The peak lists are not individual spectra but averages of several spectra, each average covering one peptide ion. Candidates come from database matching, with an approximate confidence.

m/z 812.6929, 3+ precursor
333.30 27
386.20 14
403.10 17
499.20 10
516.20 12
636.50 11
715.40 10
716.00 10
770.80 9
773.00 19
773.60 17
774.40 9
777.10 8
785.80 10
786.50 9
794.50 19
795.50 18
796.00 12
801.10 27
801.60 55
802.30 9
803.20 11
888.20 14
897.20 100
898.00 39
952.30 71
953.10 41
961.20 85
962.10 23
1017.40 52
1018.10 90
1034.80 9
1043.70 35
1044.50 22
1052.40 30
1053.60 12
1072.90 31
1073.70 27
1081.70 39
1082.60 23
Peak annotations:
y2 333.30
y6 803.20
y10 2+ 636.50
y12 2+ 773.00
y14 2+ 897.20
y15 2+ 961.20
y16 2+ 1017.40
y17 2+ 1081.70
b3 403.10
b4 516.20
b4-NH3 499.20
b17-H2O 2+ 1043.70
b8 or b17 2+ 1052.40
Interpretation: C[Carbamidomethyl]NQLQFTC[Carbamidomethyl]LNGHC[Carbamidomethyl]INQDWK
P(correct): 0.99
Runners-up: nothing close
Modified residues: carbamidomethylation on C1, carbamidomethylation on C8 and carbamidomethylation on C13
Formula: C102H154N32O32S3
Monoisotopic mass: 2435.0569 Da
Matched intensity: 41%
Protein match: Low-density lipoprotein receptor-related protein 2 (Lrp2, P98158)
Protein's organism: Rattus norvegicus

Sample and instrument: Organism: Rattus norvegicus. Fragmentation mode: CID. Fragment tolerance: 0.5 m/z.